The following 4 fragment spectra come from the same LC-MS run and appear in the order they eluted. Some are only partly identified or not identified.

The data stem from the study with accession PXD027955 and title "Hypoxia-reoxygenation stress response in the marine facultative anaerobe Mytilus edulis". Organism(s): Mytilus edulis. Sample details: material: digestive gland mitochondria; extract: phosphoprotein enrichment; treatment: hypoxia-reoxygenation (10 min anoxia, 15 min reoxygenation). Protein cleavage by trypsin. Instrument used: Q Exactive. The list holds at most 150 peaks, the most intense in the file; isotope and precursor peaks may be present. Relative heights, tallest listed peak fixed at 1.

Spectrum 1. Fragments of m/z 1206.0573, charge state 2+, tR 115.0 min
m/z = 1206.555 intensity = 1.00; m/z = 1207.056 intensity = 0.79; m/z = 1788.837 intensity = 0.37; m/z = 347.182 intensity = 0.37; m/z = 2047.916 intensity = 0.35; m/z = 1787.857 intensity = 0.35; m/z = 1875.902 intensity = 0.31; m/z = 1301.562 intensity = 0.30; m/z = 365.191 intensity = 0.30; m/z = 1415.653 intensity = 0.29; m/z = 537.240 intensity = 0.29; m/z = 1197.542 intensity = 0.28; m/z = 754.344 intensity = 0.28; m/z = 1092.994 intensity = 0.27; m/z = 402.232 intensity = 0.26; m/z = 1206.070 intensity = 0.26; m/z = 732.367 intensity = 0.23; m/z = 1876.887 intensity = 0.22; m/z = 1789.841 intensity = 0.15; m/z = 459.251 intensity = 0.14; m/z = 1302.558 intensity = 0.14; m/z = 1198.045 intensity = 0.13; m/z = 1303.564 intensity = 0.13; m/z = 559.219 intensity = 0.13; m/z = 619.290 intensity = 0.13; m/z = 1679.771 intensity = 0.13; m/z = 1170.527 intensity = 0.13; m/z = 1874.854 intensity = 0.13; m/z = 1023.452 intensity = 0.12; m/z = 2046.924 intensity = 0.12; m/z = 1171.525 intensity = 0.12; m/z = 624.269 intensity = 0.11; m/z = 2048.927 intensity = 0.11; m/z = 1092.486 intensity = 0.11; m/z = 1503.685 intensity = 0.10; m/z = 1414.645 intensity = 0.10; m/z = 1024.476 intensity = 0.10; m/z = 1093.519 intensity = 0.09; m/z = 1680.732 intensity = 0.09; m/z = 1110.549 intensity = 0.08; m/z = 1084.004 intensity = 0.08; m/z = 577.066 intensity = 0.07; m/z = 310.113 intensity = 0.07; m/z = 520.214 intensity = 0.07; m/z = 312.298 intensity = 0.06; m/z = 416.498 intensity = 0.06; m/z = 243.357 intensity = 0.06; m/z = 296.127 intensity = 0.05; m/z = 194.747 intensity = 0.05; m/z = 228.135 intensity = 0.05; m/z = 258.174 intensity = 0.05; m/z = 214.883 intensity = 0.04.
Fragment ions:
m/z 228.135: b2
m/z 310.113: internal HGD
m/z 347.182: b3-H2O
m/z 365.191: b3
m/z 402.232: y4
m/z 459.251: y5
m/z 520.214: b5-NH3
m/z 537.240: b5
m/z 619.290: y6
m/z 624.269: b6
m/z 732.367: y7
m/z 1023.452: y10
m/z 1084.004: y20-NH3++
m/z 1092.486: y20++
m/z 1092.994: y20++ isotope
m/z 1093.519: b10-NH3
m/z 1110.549: b10
m/z 1170.527: y11
m/z 1171.525: y11 isotope
m/z 1197.542: precursor-NH3++
m/z 1198.045: precursor-NH3++ isotope
m/z 1301.562: y12
m/z 1302.558: y12 isotope
m/z 1303.564: y12 2nd isotope
m/z 1414.645: y13
m/z 1679.771: b15
m/z 1787.857: y16
m/z 1874.854: y17
m/z 2046.924: y19
Possible sequences: {"NLHGDSPYLIMFGPDIC[+57.0215]GPGTK, carrying a sodium ion in place of a proton (+21.982 Da) at an undetermined site": "90%"}

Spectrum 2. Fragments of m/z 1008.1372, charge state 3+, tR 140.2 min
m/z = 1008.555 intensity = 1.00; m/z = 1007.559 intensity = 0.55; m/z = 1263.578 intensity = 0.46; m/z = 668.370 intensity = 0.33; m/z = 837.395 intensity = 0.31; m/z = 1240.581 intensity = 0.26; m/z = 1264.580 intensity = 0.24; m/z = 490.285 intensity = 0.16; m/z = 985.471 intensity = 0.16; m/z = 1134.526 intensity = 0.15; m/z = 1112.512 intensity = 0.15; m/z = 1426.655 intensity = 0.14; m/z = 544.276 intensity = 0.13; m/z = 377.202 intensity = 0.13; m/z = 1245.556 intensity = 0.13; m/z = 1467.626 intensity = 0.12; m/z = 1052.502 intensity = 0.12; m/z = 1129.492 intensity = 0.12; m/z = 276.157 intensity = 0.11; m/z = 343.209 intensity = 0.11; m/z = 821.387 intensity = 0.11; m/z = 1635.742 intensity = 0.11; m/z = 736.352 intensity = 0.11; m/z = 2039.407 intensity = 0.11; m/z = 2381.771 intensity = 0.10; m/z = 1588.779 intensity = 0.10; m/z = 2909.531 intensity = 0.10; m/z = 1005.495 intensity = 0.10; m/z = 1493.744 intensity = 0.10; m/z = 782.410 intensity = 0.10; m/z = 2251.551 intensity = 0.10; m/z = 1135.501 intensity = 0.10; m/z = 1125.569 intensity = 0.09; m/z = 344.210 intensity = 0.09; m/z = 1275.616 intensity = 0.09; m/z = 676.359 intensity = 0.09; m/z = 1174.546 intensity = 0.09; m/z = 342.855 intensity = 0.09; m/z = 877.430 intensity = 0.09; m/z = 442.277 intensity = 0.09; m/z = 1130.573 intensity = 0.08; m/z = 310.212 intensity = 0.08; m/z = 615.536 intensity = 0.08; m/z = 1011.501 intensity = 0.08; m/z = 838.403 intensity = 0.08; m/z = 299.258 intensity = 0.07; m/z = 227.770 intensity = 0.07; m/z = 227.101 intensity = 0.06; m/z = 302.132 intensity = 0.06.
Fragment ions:
m/z 276.157: y2
m/z 377.202: y3
m/z 490.285: y4
m/z 676.359: y5
m/z 736.352: b6
m/z 821.387: b14-H2O++
m/z 837.395: b7
m/z 838.403: b7 isotope
m/z 1005.495: y8
m/z 1112.512: b9
m/z 1129.492: b19-NH3++
m/z 1134.526: y9
m/z 1240.581: b10
m/z 1245.556: y10-H2O
m/z 1263.578: y10
m/z 1264.580: y10 isotope
Possible sequences: {"KLDESYTFQQFSANVEEEEAWITEK as its M+1 isotope": "65%", "KLDESYTFQQFSAN[+0.9840]VEEEEAWITEK": "25%"}
Either deamidation, or the instrument picked a heavier isotope.

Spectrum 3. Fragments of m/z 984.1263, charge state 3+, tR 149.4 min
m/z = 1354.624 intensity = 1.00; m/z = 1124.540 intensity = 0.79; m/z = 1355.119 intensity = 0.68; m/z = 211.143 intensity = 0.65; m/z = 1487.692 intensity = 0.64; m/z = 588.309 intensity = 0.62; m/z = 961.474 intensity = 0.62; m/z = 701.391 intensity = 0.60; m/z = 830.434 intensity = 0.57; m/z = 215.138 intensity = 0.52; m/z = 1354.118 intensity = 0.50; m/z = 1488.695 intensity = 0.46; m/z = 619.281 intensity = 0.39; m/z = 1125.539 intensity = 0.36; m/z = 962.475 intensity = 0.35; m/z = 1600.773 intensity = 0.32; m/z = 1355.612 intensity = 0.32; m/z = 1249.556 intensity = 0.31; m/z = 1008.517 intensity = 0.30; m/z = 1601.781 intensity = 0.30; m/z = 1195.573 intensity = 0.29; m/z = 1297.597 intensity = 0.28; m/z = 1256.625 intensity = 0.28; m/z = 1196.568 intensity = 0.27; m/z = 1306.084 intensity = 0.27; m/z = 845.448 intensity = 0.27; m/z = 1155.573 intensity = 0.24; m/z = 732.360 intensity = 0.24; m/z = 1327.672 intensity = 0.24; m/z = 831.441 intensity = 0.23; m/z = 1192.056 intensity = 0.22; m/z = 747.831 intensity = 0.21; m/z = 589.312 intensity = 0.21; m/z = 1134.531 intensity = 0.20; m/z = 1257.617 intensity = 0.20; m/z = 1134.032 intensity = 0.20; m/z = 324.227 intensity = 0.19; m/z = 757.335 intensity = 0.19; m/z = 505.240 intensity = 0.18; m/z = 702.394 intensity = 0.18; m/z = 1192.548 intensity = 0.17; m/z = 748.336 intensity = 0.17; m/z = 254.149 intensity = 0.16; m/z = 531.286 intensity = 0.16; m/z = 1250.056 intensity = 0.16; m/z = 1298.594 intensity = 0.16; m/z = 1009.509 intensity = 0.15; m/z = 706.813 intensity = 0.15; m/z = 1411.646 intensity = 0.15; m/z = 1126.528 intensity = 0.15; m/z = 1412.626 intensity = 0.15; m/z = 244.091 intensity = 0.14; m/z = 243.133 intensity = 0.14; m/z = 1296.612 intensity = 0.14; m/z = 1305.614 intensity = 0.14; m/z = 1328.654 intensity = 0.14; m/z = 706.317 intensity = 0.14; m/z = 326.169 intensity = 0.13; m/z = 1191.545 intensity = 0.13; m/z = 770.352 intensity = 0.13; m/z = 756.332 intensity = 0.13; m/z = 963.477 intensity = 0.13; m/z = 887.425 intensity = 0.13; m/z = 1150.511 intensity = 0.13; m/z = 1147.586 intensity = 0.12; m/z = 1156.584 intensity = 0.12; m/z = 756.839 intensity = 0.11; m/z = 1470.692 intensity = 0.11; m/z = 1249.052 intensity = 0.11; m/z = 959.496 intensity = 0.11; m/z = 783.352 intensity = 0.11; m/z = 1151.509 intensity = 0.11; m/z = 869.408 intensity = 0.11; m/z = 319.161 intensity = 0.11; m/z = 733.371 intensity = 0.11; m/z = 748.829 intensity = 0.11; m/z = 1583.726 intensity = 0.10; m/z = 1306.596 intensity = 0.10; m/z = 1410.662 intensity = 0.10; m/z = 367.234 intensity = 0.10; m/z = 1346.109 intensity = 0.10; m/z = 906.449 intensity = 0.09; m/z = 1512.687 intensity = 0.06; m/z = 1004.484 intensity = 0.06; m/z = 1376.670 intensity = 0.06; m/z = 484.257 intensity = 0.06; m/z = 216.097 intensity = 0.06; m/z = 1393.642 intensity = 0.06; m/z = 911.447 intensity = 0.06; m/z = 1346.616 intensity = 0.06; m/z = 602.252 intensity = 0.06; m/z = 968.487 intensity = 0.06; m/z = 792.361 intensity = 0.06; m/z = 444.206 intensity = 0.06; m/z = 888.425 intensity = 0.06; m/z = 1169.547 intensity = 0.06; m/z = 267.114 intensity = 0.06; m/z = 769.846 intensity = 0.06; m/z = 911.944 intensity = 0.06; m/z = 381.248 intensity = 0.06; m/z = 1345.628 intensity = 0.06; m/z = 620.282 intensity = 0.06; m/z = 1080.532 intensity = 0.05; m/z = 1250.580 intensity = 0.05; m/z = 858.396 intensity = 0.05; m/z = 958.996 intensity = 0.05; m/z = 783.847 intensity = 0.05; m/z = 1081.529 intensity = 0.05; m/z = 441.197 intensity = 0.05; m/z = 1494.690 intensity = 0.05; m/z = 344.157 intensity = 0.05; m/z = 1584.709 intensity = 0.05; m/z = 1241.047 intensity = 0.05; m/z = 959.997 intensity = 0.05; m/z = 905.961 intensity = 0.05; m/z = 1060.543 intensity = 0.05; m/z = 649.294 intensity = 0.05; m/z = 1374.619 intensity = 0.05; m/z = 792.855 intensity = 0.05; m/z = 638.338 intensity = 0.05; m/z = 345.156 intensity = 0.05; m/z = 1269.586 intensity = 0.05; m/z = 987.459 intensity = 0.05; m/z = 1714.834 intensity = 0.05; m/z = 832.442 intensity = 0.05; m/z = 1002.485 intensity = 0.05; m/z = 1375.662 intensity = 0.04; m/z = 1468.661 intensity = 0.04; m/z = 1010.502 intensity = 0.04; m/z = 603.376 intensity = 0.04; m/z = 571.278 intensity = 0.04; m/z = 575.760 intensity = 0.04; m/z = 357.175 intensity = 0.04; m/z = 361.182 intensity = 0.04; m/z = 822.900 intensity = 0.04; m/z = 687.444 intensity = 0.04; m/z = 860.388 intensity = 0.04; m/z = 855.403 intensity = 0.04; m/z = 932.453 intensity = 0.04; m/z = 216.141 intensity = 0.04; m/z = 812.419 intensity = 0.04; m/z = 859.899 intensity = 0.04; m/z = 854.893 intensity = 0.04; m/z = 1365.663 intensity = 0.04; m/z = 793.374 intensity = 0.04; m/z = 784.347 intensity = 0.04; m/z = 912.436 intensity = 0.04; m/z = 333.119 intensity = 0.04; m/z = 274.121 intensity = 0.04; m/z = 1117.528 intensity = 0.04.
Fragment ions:
m/z 215.138: a2
m/z 216.141: a2 isotope
m/z 243.133: b2
m/z 324.227: internal IPL
m/z 326.169: internal PLD
m/z 344.157: y3-NH3
m/z 357.175: internal ELGG
m/z 361.182: y3
m/z 441.197: internal PLDD
m/z 531.286: y5
m/z 571.278: y6-NH3
m/z 588.309: y6
m/z 589.312: y6 isotope
m/z 701.391: y7
m/z 702.394: y7 isotope
m/z 770.352: b12++
m/z 812.419: y8-H2O
m/z 830.434: y8
m/z 831.441: y8 isotope
m/z 832.442: y8 2nd isotope
m/z 961.474: y9
m/z 962.475: y9 isotope
m/z 963.477: y9 2nd isotope
m/z 1124.540: y10
m/z 1125.539: y10 isotope
m/z 1134.032: y19++
m/z 1134.531: y19++ isotope
m/z 1191.545: y20++
m/z 1192.056: y20++ isotope
m/z 1192.548: y20++ 2nd isotope
m/z 1195.573: y11
m/z 1196.568: y11 isotope
m/z 1249.052: y21++
m/z 1249.556: y21++ isotope
m/z 1250.056: y21++ 2nd isotope
m/z 1296.612: y12
m/z 1354.118: y23++
m/z 1354.624: y23++ isotope
m/z 1355.119: y23++ 2nd isotope
m/z 1355.612: y23++ 3rd isotope
m/z 1374.619: b11-H2O
m/z 1393.642: y13-NH3
m/z 1410.662: y13
Possible sequences: {"EIPLDDNFREYFNTAYMELGGLGER as its M+1 isotope": "99%"}
Matched intensity: 47% | Order not fixed by the main ion series: E1-I2, P3-L4, N7-F12, G21-L22, G23-R25

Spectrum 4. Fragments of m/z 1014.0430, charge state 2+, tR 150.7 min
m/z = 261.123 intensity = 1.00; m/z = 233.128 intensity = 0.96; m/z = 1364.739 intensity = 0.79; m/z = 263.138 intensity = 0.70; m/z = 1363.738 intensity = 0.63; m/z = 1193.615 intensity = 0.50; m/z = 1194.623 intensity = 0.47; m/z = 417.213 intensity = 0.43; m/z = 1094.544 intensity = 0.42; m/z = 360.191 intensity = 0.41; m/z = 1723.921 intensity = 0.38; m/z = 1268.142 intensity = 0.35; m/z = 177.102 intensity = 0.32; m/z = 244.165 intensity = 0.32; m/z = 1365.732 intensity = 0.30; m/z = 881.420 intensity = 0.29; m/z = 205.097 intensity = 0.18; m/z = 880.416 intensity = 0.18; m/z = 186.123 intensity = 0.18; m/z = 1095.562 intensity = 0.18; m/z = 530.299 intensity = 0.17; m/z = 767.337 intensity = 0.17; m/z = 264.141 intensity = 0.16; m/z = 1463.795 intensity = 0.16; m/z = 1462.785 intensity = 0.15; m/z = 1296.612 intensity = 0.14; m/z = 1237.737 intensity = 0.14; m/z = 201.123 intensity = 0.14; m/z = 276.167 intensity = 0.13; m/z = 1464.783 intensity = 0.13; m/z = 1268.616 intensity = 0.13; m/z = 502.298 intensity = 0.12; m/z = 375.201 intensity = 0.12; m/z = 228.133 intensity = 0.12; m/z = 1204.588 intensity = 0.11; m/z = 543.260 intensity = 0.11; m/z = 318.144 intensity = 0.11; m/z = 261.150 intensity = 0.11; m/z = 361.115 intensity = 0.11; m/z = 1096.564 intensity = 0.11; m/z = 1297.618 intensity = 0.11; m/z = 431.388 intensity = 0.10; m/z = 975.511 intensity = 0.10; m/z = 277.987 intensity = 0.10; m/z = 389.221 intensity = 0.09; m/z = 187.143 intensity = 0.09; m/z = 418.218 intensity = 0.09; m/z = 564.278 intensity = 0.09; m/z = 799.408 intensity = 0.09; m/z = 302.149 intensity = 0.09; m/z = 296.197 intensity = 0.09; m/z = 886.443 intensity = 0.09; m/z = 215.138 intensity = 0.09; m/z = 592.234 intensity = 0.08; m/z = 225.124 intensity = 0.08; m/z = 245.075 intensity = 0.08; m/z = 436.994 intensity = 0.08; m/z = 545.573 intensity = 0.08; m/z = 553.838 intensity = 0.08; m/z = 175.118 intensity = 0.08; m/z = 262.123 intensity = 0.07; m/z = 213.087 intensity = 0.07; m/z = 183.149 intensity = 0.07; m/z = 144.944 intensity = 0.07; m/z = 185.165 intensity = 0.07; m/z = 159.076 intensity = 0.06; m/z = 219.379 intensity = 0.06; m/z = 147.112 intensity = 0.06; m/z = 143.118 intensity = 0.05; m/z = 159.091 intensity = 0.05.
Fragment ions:
m/z 147.112: y1
m/z 177.102: a2
m/z 205.097: b2
m/z 244.165: y2
m/z 276.167: a3
m/z 360.191: internal VPY
m/z 361.115: internal MND
m/z 417.213: internal PYVG
m/z 418.218: internal PYVG isotope
m/z 564.278: b5
m/z 767.337: y6
m/z 880.416: y7
m/z 881.420: y7 isotope
m/z 1094.544: y9
m/z 1193.615: y10
m/z 1194.623: y10 isotope
m/z 1363.738: y12
m/z 1364.739: y12 isotope
m/z 1365.732: y12 2nd isotope
m/z 1462.785: y13
m/z 1463.795: y13 isotope
Possible sequences: {"GFVPYVGIVTILMNDYPK as its M+1 isotope": "99%"}
Matched intensity: 44% | Order not fixed by the main ion series: G1-F2, V3-Y5, G7-I8, T10-I11, M13-Y16